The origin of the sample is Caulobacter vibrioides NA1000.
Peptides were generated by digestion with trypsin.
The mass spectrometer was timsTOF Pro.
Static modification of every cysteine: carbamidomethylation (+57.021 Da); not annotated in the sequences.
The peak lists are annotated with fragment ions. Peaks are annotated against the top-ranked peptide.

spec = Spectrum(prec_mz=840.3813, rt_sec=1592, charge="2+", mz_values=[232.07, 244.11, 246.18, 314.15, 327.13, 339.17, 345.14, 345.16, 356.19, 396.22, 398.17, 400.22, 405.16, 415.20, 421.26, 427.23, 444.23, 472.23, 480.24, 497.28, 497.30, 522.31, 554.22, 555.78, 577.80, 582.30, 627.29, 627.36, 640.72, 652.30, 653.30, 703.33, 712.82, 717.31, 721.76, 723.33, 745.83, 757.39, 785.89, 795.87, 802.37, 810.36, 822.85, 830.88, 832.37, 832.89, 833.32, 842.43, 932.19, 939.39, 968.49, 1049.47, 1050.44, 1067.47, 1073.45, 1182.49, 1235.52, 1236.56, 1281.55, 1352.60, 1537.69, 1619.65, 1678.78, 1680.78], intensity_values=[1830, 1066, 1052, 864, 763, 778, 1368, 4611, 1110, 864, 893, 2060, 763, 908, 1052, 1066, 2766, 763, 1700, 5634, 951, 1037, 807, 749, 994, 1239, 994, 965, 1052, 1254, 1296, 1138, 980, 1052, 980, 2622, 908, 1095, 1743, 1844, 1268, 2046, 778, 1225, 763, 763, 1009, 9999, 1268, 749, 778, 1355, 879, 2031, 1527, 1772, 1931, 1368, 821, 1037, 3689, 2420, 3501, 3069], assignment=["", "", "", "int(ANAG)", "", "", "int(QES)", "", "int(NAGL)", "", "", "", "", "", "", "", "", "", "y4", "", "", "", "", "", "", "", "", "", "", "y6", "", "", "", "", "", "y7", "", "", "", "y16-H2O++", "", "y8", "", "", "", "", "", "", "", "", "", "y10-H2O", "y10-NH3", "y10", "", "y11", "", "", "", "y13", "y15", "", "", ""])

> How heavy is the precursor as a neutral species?
1678.748 Da, obtained as 2 × (m/z − 1.00728).

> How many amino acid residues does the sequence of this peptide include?
Residues: 17.

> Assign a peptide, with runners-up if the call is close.
AANAGLDQESAGDAFDK
Assignment confidence: 0.99
Other candidates: none found

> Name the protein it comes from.
Beta-glucosidase (CCNA_01019, A0A0H3C8F1), residues 301 to 317.

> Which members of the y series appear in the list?
y4, y6, y7, y8, y10, y11, y13 and y15.

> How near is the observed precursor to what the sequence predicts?
Theory gives m/z 840.3790; the error is then +2.7 ppm.